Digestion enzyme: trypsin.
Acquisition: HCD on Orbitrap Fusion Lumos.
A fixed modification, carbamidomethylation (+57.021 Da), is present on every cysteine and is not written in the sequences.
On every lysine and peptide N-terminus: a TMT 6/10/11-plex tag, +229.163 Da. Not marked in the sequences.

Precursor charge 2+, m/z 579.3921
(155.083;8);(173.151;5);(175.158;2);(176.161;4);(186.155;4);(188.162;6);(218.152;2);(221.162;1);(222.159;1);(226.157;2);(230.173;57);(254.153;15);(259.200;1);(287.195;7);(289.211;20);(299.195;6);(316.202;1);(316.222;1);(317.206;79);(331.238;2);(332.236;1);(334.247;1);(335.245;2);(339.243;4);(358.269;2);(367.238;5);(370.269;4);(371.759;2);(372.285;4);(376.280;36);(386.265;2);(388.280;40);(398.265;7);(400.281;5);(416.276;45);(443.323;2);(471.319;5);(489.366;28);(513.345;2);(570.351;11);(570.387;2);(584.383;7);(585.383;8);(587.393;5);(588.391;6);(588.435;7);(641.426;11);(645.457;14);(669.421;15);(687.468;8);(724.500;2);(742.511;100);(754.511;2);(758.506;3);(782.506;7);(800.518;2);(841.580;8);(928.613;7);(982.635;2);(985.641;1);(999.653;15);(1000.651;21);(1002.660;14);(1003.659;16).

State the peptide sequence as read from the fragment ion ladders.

In neutral form, the 2+ precursor at m/z 579.3921 has a mass of 1156.770 Da.

y series (read from the C-terminus; start 19.018, water plus a proton):
y1 376.280: +357.262 = K(+229.16)
y2 489.366: +113.086 = L/I
y3 588.435: +99.069 = V
y4 645.457: +57.022 = G
y5 742.511: +97.054 = P
y6 841.580: +99.069 = V
Delta (MH+ - last y): 316.20 = S with the terminal +229.16

Take a proton (1.007) as the start and read the b series from the N-terminus:
b1 317.206: +316.199 = S with the terminal +229.16
b2 416.276: +99.070 = V
b4 570.351: +154.075 = a gap that fits G + P (order open)
b5 669.421: +99.070 = V
b6 782.506: +113.085 = L/I
From the end of the b ladder to the whole peptide (MH+, less water): 357.26 = K(+229.16)

The peptide assignment is SVPGVLK, for which the calculated mass is 1156.759 Da. The mass differences alone cannot distinguish L from I.

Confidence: confident, 99%
Annotation: 155.083 -> int(PG), 230.173 -> cleaved tag, 254.153 -> int(VPG), 289.211 -> a1, 317.206 -> b1, 358.269 -> y1-H2O, 367.238 -> int(PGVL), 371.759 -> y5++, 376.280 -> y1, 388.280 -> a2, 398.265 -> b2-H2O, 416.276 -> b2, 489.366 -> y2, 570.351 -> b4, 570.387 -> precursor-H2O++, 588.435 -> y3, 641.426 -> a5, 645.457 -> y4, 669.421 -> b5, 742.511 -> y5, 754.511 -> a6, 782.506 -> b6, 841.580 -> y6